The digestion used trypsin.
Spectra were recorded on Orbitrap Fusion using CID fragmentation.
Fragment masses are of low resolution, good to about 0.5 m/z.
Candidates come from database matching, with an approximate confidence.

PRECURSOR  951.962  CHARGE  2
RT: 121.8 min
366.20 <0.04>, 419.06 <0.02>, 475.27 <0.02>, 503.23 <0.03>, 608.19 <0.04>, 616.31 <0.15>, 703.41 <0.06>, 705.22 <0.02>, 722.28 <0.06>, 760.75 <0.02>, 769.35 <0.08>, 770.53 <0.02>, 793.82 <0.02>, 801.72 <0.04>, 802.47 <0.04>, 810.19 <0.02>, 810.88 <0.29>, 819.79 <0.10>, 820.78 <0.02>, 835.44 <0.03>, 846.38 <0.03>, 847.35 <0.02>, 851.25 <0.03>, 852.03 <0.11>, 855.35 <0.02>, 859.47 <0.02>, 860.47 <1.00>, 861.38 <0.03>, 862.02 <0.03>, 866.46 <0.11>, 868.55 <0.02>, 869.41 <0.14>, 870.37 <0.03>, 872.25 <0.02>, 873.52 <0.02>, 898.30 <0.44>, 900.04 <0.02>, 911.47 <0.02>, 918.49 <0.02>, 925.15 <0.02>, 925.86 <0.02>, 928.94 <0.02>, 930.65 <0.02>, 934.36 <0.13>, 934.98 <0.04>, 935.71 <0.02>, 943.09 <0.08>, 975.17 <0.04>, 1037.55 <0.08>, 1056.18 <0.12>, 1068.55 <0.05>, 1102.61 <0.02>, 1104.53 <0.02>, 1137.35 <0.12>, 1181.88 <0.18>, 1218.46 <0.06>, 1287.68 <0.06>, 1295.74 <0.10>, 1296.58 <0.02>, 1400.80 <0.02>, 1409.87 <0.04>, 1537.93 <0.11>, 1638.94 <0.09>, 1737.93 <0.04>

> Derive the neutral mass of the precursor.
1901.909 Da, which is the difference m/z − 1.00728 multiplied by 2.

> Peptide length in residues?
Residues: 14.

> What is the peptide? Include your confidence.
1) [TMT6plex]-C[Carbamidomethyl]ILSYSDLNNQTVM[Oxidation]	99%

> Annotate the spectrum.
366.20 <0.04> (y3), 419.06 <0.02> (?), 475.27 <0.02> (?), 503.23 <0.03> (b2), 608.19 <0.04> (y5), 616.31 <0.15> (b3), 703.41 <0.06> (b4), 705.22 <0.02> (y6-NH3), 722.28 <0.06> (y6), 760.75 <0.02> (?), 769.35 <0.08> (?), 770.53 <0.02> (?), 793.82 <0.02> (?), 801.72 <0.04> (?), 802.47 <0.04> (?), 810.19 <0.02> (?), 810.88 <0.29> (?), 819.79 <0.10> (?), 820.78 <0.02> (?), 835.44 <0.03> (y7), 846.38 <0.03> (?), 847.35 <0.02> (?), 851.25 <0.03> (?), 852.03 <0.11> (?), 855.35 <0.02> (?), 859.47 <0.02> (?), 860.47 <1.00> (?), 861.38 <0.03> (?), 862.02 <0.03> (?), 866.46 <0.11> (b5), 868.55 <0.02> (?), 869.41 <0.14> (?), 870.37 <0.03> (?), 872.25 <0.02> (?), 873.52 <0.02> (?), 898.30 <0.44> (?), 900.04 <0.02> (?), 911.47 <0.02> (?), 918.49 <0.02> (?), 925.15 <0.02> (?), 925.86 <0.02> (?), 928.94 <0.02> (?), 930.65 <0.02> (?), 934.36 <0.13> (?), 934.98 <0.04> (?), 935.71 <0.02> (?), 943.09 <0.08> (precursor-H2O^2+), 975.17 <0.04> (?), 1037.55 <0.08> (y9), 1056.18 <0.12> (?), 1068.55 <0.05> (b7), 1102.61 <0.02> (?), 1104.53 <0.02> (?), 1137.35 <0.12> (?), 1181.88 <0.18> (b8), 1218.46 <0.06> (?), 1287.68 <0.06> (y11), 1295.74 <0.10> (b9), 1296.58 <0.02> (b9 isotope), 1400.80 <0.02> (?), 1409.87 <0.04> (b10), 1537.93 <0.11> (b11), 1638.94 <0.09> (b12), 1737.93 <0.04> (b13)